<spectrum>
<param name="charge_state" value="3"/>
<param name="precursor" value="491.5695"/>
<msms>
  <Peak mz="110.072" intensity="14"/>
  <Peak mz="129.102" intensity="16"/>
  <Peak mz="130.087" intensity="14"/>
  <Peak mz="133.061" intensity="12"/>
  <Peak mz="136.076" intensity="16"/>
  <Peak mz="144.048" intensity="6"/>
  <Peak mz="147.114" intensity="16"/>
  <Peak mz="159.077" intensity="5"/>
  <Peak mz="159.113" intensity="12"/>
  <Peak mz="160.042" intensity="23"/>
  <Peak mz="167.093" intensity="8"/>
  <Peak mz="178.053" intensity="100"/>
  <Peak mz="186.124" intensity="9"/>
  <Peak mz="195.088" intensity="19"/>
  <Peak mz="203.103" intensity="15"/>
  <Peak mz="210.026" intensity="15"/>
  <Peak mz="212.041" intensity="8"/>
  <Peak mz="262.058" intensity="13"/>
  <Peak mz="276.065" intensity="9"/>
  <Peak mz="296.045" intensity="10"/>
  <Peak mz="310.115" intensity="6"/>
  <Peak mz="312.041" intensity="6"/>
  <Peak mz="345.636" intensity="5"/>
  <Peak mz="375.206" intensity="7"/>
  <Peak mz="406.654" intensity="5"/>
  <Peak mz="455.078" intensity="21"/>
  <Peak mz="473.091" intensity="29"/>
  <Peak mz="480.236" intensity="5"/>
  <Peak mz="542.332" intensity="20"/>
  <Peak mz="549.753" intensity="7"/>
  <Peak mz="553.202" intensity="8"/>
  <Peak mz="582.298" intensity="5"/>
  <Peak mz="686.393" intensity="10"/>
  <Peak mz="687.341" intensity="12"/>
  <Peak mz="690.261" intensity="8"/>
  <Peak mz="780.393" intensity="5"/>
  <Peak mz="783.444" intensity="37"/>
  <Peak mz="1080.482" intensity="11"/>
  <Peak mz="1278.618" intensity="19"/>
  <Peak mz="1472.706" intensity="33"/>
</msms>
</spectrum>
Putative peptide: GHDAGDHPPITPMK [confident]
PTMs: none | Precursor error: -0.8 ppm | Explained intensity: 40% | Backbone bonds with an ion: 7 of 13 | Source protein: DNA topoisomerase 3-beta-1 (TOP3B, O95985) | Location: 381-394 | Neutral mass: 1471.687 Da | Order taken from the database: G1-H2, A4-D6, P9-T11, P12-M13
Annotation: 147.114 (y1), 375.206 (y3), 686.393 (y6), 783.444 (y7), 582.298 (y11++), 1278.618 (y12), 195.088 (b2), 310.115 (b3), 553.202 (b6), 690.261 (b7), 345.636 (b7++), 549.753 (b11++), 129.102 (y1-H2O), 130.087 (y1-NH3), 1080.482 (b11-H2O), 167.093 (a2), 1472.706 (precursor), 110.072 (immonium H)

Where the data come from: Sample source (organism): Homo sapiens. Sample details: strain: HEK293T; material: cell lysate immunoprecipitate; genotype: overexpression of tagged ZMYND8, ubiquitin and SPOP. Digestion enzyme: trypsin. Acquisition was done on LTQ Orbitrap Elite. The software merged each recognised isotope cluster into one peak at charge 1.